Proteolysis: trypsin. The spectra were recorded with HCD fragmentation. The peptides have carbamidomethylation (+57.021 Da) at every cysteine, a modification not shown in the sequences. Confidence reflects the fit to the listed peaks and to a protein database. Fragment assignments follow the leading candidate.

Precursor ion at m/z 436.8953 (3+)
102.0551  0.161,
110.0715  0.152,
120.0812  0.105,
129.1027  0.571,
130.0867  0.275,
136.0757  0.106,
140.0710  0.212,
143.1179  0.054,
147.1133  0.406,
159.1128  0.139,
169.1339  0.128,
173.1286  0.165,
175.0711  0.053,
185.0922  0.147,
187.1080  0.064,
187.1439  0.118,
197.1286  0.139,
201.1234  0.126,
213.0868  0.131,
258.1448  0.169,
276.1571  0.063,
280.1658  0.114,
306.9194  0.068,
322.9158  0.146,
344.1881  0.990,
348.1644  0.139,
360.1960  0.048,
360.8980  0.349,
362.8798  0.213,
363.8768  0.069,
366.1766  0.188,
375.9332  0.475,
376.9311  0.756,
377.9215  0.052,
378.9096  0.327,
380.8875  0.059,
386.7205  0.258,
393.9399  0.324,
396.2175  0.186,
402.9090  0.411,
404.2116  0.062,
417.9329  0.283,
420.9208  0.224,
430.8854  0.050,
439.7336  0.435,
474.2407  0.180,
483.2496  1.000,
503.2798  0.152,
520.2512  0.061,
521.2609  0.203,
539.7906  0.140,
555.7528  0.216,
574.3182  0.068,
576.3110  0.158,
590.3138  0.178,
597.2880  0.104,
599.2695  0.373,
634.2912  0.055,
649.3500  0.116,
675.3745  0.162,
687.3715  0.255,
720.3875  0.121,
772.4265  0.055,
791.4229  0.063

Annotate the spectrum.
102.06 = a1; 129.10 = y1-H2O; 130.09 = y1-NH3; 147.11 = y1; 213.09 = b2-H2O; 258.14 = y2-H2O; 276.16 = y2; 344.19 = b3; 360.20 = y11+++; 396.22 = y8++; 430.89 = prec-H2O+++; 439.73 = y9++; 474.24 = y10-H2O++; 483.25 = y10++; 521.26 = y5; 539.79 = y11++; 590.31 = y12++; 649.35 = y6; 720.39 = y7; 791.42 = y8

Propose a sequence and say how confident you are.
ETLSSAAKSGTEK
Conf.: very high
Not ruled out: none found